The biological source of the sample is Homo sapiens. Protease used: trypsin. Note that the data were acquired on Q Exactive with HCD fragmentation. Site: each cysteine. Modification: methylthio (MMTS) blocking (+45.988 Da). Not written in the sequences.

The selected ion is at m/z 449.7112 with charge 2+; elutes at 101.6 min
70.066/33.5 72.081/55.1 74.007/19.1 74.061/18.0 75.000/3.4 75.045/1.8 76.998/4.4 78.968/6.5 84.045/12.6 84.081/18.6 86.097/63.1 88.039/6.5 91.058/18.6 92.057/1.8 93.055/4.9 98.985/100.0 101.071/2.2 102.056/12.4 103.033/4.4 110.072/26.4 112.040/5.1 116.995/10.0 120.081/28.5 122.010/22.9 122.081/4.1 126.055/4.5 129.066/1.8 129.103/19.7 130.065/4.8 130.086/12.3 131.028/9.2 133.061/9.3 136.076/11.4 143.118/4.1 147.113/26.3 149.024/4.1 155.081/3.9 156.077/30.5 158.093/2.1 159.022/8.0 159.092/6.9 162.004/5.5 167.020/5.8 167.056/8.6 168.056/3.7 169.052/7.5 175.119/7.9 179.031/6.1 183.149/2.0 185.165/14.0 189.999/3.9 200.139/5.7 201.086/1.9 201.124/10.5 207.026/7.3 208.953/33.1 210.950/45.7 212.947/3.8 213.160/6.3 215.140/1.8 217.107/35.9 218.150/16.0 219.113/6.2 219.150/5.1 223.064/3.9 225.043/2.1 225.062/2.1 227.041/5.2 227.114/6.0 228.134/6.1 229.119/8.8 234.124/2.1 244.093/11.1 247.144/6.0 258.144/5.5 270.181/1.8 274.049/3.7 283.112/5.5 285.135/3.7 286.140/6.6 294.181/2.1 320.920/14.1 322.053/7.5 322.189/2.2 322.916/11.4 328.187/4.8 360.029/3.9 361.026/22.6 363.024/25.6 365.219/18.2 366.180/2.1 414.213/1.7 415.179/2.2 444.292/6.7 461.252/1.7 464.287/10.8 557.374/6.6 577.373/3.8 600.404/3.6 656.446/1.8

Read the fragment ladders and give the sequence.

Neutral mass 897.408 Da (precursor m/z 449.7112, 2+).

y series read C-terminus first; origin at water plus a proton (19.018):
y1 147.113: +128.095 = K
y2 218.150: +71.037 = A
y3 365.219: +147.069 = F
y4 464.287: +99.068 = V
y5 577.373: +113.086 = L/I
Whole peptide (MH+) minus the last y ion: 321.04 = an unresolved gap

The b series is read from the N-terminus and starts from a proton (1.007):
b2 207.026: +206.019 = tentatively C(+45.99) + G, order unknown
b3 322.053: +115.027 = D

That gives {206.019}DLVFAK; these steps do not settle the rest. L = Leu or Ile.

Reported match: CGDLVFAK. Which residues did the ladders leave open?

The gap of 206.019 is C(mmts)G, calculated 206.018.
The whole peptide comes to 897.409 Da, against 897.408 measured.

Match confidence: 99%
Annotation:
mz,ion
86.097,immonium L/I
72.081,immonium V
120.081,immonium F
147.113,y(1)
122.010,a(1)
129.103,y(1)-H2O
84.081,immonium K-NH3
365.219,y(3)
218.150,y(2)
130.086,y(1)-NH3
464.287,y(4)
201.124,y(2)-NH3
322.053,b(3)
207.026,b(2)
286.140,internal-GDL
88.039,immonium D
179.031,a(2)
200.139,y(2)-H2O
328.187,internal-DLV
577.373,y(5)